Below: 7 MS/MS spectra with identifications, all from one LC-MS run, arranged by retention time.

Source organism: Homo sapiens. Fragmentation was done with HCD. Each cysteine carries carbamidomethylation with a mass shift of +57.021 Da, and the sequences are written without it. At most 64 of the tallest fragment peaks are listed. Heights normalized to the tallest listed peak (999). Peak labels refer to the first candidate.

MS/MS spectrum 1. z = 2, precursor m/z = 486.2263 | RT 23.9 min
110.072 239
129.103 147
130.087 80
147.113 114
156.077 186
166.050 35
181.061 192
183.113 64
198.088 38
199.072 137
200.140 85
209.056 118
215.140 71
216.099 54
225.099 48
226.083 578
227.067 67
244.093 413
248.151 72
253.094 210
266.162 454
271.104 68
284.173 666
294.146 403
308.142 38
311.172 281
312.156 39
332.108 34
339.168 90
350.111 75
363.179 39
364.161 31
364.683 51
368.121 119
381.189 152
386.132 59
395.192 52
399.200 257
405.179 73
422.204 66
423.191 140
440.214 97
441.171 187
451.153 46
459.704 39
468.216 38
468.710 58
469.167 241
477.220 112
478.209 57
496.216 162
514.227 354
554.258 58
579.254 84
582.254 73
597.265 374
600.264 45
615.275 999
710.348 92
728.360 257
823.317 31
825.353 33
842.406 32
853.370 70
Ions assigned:
- 147.113: y1 +K
- 284.173: y2 +H
- 399.200: y3 +D
- 514.227: y4 +D
- 615.275: y5 +T
- 308.142: y5++
- 728.360: y6 +I
- 364.683: y6++
- 842.406: y7 +N
- 244.093: b2 +EN
- 129.103: y1-H2O
- 130.087: y1-NH3
- 266.162: y2-H2O
- 381.189: y3-H2O
- 496.216: y4-H2O
- 597.265: y5-H2O
- 710.348: y6-H2O
- 226.083: b2-H2O
- 227.067: b2-NH3
- 339.168: b3-H2O
- 440.214: b4-H2O
- 216.099: a2
- 477.220: p-H2O++
- 215.140: int(IT)
- 225.099: int(DH-CO)
- 253.094: int(DH)
- 332.108: int(TDD)
- 368.121: int(DDH)
- 469.167: int(TDDH)
- 110.072: Imm-H
Likeliest peptide: ENITDDHK (0.99)
Mass error: +2.5 ppm | Measured neutral mass: 970.438 Da | Stretches of unproven order: none

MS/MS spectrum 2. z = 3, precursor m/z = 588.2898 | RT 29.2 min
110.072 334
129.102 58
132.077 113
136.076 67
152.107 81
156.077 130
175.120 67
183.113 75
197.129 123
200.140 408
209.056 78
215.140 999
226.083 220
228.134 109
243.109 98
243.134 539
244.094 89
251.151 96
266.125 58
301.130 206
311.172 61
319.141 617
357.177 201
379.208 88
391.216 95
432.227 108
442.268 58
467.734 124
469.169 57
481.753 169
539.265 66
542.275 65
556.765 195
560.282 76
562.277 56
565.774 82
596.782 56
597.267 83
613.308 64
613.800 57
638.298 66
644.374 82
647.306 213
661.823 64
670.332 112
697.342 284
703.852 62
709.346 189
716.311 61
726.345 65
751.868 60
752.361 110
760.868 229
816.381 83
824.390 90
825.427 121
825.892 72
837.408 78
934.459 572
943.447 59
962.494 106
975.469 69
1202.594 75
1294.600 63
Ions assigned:
- 319.141: y2 +HY
- 432.227: y3 +I
- 560.282: y4 +Q
- 697.342: y5 +H
- 825.427: y6 +K
- 962.494: y7 +H
- 481.753: y7++
- 539.265: y8++ +D
- 596.782: y9++ +D
- 647.306: y10++ +T
- 703.852: y11++ +I
- 760.868: y12++ +N
- 243.134: b2 +LE
- 357.177: b3 +N
- 301.130: y2-H2O
- 542.275: y4-H2O
- 638.298: y10-H2O++
- 751.868: y12-H2O++
- 752.361: y12-NH3++
- 816.381: y13-H2O++
- 215.140: a2
- 200.140: int(NI-CO)
- 226.083: int(EN-H2O)
- 228.134: int(NI)
- 244.094: int(EN)
- 251.151: int(IH)
- 266.125: int(HQ)
- 379.208: int(HQI)
- 469.169: int(TDDH)
- 110.072: Imm-H
- 136.076: Imm-Y
Likeliest peptide: LENITDDHKHQIHY (0.99)
Mass error: +2.3 ppm | Measured neutral mass: 1761.848 Da | Stretches of unproven order: L1-E2, H13-Y14

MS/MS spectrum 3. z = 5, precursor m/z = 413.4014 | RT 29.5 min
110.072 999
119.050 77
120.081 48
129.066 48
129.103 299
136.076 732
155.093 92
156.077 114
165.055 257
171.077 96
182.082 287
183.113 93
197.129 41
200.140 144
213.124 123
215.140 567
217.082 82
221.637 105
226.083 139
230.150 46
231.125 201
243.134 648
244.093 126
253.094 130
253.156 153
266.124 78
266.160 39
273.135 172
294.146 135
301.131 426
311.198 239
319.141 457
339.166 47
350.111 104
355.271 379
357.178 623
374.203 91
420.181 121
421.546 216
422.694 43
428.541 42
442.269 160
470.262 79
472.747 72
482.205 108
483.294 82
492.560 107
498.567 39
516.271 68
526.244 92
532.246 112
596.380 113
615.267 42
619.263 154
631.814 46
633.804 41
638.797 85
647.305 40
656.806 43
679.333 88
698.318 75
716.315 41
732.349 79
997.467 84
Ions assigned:
- 182.082: y1 +Y
- 319.141: y2 +H
- 482.205: y3 +Y
- 619.263: y4 +H
- 732.349: y5 +I
- 997.467: y7 +HQ
- 631.814: y9++ +HK
- 421.546: y9+++
- 243.134: b2 +LE
- 357.178: b3 +N
- 470.262: b4 +I
- 301.131: y2-H2O
- 339.166: b3-H2O
- 215.140: a2
- 442.269: a4
- 217.082: int(TD)
- 226.083: int(EN-H2O)
- 244.093: int(EN)
- 253.094: int(DH)
- 266.124: int(HQ)
- 266.160: int(HK)
- 516.271: int(HQIH)
- 110.072: Imm-H
- 136.076: Imm-Y
Likeliest peptide: LENITDDHKHQIHYHY (0.99)
Mass error: +2.4 ppm | Measured neutral mass: 2061.971 Da | Stretches of unproven order: L1-E2, T5-D7, H8-K9, H10-Q11

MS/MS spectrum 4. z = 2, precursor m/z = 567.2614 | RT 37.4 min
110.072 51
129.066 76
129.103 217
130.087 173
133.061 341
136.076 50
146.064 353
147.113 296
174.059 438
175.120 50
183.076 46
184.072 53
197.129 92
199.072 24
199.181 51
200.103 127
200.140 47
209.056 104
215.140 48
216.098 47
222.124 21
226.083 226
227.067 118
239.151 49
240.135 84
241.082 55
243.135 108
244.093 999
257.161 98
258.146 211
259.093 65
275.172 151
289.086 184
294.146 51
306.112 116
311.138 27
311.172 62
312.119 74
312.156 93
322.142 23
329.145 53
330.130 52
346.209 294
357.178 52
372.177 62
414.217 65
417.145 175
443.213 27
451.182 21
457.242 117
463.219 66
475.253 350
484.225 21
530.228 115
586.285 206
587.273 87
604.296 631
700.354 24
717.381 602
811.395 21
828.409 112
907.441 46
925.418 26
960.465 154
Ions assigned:
- 147.113: y1 +K
- 275.172: y2 +Q
- 346.209: y3 +A
- 475.253: y4 +E
- 604.296: y5 +E
- 717.381: y6 +L
- 960.465: y8 +DQ
- 174.059: b1 +[+42.0106]-M
- 289.086: b2 +D
- 417.145: b3 +Q
- 530.228: b4 +L
- 129.103: y1-H2O
- 130.087: y1-NH3
- 257.161: y2-H2O
- 258.146: y2-NH3
- 457.242: y4-H2O
- 586.285: y5-H2O
- 587.273: y5-NH3
- 700.354: y6-NH3
- 828.409: y7-NH3
- 414.217: y7-H2O++
- 146.064: a1
- 200.103: int(AQ)
- 215.140: int(LE-CO)
- 216.098: int(DQ-CO)
- 241.082: int(EE-H2O)
- 243.135: int(LE)
- 244.093: int(DQ)
- 259.093: int(EE)
- 311.138: int(EAQ-H2O)
- 312.119: int(EEA-H2O)
- 329.145: int(EAQ)
- 330.130: int(EEA)
- 357.178: int(DQL)
- 372.177: int(LEE)
- 443.213: int(LEEA)
Likeliest peptide: [+42.0106]-MDQLEEAQK (0.99)
Mass error: +1.1 ppm | Measured neutral mass: 1132.508 Da | Stretches of unproven order: none

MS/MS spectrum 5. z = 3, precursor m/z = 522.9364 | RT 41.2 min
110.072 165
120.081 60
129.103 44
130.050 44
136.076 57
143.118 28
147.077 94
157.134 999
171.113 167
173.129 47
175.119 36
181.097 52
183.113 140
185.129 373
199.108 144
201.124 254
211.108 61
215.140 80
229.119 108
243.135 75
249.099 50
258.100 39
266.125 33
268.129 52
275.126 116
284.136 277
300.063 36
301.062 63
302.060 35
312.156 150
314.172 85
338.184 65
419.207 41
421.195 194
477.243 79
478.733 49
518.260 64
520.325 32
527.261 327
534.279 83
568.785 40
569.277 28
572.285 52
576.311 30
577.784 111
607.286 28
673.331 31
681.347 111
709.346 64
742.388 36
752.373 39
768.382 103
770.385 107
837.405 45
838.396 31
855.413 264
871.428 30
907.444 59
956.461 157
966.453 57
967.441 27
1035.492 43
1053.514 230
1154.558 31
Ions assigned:
- 147.077: y1 +Q
- 284.136: y2 +H
- 421.195: y3 +H
- 534.279: y4 +L
- 681.347: y5 +F
- 768.382: y6 +S
- 855.413: y7 +S
- 956.461: y8 +T
- 478.733: y8++
- 1053.514: y9 +P
- 527.261: y9++
- 1154.558: y10 +T
- 577.784: y10++
- 185.129: b2 +AL
- 314.172: b3 +E
- 130.050: y1-NH3
- 266.125: y2-H2O
- 837.405: y7-H2O
- 419.207: y7-H2O++
- 518.260: y9-H2O++
- 568.785: y10-H2O++
- 569.277: y10-NH3++
- 157.134: a2
- 171.113: int(TP-CO)
- 173.129: int(VT-CO)
- 181.097: int(TP-H2O)
- 183.113: int(VT-H2O)
- 199.108: int(TP)
- 201.124: int(VT)
- 211.108: int(EV-H2O)
- 215.140: int(LE-CO)
- 229.119: int(EV)
- 243.135: int(LE)
- 275.126: int(HH)
- 110.072: Imm-H
- 120.081: Imm-F
Likeliest peptide: ALEVTPTSSFLHHQ (0.99)
Mass error: +2.3 ppm | Measured neutral mass: 1565.787 Da | Stretches of unproven order: A1-L2

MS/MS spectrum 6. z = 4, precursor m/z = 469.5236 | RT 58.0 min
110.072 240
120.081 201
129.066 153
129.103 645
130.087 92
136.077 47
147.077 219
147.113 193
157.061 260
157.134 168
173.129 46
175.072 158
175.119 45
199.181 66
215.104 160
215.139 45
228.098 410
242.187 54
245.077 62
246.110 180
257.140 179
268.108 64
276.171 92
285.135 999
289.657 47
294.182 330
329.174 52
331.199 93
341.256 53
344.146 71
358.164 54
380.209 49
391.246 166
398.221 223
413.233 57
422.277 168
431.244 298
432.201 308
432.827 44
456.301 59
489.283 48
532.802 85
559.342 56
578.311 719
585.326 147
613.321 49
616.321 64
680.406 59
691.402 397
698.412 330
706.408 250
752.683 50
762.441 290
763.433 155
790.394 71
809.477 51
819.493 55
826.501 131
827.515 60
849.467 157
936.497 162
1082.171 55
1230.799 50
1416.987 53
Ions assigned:
- 147.113: y1 +K
- 294.182: y2 +F
- 431.244: y3 +H
- 578.311: y4 +F
- 289.657: y4++
- 691.402: y5 +I
- 762.441: y6 +A
- 849.467: y7 +S
- 936.497: y8 +S
- 242.187: b2 +KL
- 826.501: b7
- 276.171: b7+++
- 129.103: y1-H2O
- 130.087: y1-NH3
- 413.233: y3-H2O
- 809.477: b7-NH3
- 228.098: int(SSA-H2O)
- 246.110: int(SSA)
- 341.256: int(LKV)
- 344.146: int(VDE)
- 358.164: int(DEL)
- 398.221: int(IFH)
- 432.201: int(FHF)
- 110.072: Imm-H
- 120.081: Imm-F
Likeliest peptide: KLKVDELISSAIFHFK (0.99)
Mass error: -0.7 ppm | Measured neutral mass: 1874.065 Da | Stretches of unproven order: K1-L2, K3-L7

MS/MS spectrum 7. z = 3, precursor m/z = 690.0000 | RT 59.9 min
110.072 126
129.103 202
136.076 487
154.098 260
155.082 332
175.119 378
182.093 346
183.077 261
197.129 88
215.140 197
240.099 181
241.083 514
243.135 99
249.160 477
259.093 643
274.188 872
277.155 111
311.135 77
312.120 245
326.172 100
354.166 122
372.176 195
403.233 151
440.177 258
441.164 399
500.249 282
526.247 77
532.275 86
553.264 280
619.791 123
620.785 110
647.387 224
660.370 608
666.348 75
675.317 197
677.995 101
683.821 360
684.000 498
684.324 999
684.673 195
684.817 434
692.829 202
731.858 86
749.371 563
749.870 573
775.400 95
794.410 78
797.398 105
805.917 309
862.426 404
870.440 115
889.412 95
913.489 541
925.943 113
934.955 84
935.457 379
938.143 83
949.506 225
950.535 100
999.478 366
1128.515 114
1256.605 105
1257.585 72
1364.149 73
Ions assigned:
- 175.119: y1 +R
- 274.188: y2 +V
- 403.233: y3 +E
- 532.275: y4 +E
- 660.370: y5 +K
- 775.400: y6 +D
- 862.426: y7 +S
- 999.478: y8 +H
- 500.249: y8++
- 1128.515: y9 +E
- 1256.605: y10 +Q
- 692.829: y11++ +Q
- 749.371: y12++ +I
- 805.917: y13++ +I
- 870.440: y14++ +E
- 934.955: y15++ +E
- 619.791: y10-H2O++
- 683.821: y11-H2O++
- 797.398: y13-NH3++
- 925.943: y15-H2O++
- 182.093: b2-H2O
- 183.077: b2-NH3
- 311.135: b3-H2O
- 312.120: b3-NH3
- 440.177: b4-H2O
- 441.164: b4-NH3
- 553.264: b5-H2O
- 666.348: b6-H2O
- 794.410: b7-H2O
- 889.412: b15-NH3++
- 684.000: p-H2O+++
- 684.324: p-NH3+++
- 215.140: int(EI-CO)
- 241.083: int(EE-H2O)
- 243.135: int(EI)
- 259.093: int(EE)
- 354.166: int(EEI-H2O)
- 372.176: int(EEI)
- 110.072: Imm-H
- 749.870: y12++ isotope
Likeliest peptide: QAEEIIQQEHSDKEEVR (0.90)
Mass error: -4.2 ppm | Measured neutral mass: 2066.978 Da | Stretches of unproven order: Q1-A2